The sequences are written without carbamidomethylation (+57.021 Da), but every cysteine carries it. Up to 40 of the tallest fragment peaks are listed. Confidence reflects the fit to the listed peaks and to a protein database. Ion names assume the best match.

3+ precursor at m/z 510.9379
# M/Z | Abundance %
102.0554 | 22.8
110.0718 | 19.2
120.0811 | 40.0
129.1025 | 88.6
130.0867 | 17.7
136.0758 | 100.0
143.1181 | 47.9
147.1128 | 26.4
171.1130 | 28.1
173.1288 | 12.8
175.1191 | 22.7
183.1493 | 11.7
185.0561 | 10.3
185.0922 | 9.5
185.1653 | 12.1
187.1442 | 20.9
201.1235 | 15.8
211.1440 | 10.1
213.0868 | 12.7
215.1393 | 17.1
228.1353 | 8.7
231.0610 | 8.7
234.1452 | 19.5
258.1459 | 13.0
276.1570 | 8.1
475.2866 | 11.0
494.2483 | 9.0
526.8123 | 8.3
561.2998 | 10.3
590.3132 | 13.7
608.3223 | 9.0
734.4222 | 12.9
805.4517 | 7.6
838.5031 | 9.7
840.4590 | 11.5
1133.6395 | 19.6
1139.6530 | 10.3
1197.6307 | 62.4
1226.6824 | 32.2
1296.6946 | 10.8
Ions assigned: y_1 147.11, y_2 234.15, y_5 475.29, y_6 590.31, y_8 840.46, y_9^2+ 494.25, y_11 1197.63, b_2 171.11, y_1-H2O 129.10, y_1-NH3 130.09, y_4-NH3^2+ 201.12, y_11-CH4SO 1133.64, y_12-CH4SO 1296.69, a_2 143.12, int. PL-CO 183.15, int. PL 211.14, int. PLM[+15.9949]HI 608.32, imm H 110.07, imm Y 136.08
Assignment: VAYPLM[+15.9949]HIDGALSK
Posterior probability: 99%
Modifications: oxidation on M6 | Molecular formula: C69H111N17O20S | Theoretical neutral mass: 1529.7912 Da | Intensity explained: 63% | Bonds covered: 8 of 13 | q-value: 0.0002 | Taxon: Trypanosoma brucei | Order not shown by the fragments: V1-A2, P4-L5, H7-I8, G10-L12

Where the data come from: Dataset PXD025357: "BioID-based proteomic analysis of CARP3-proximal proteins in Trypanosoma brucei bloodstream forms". Origin (species): Trypanosoma brucei. The sample: material: cells; time: bloodstream form. Protein digestion was performed with trypsin. The mass spectrometer was Q Exactive. The peak lists were processed by MaxQuant, which moves fragments of known charge to their 1+ m/z.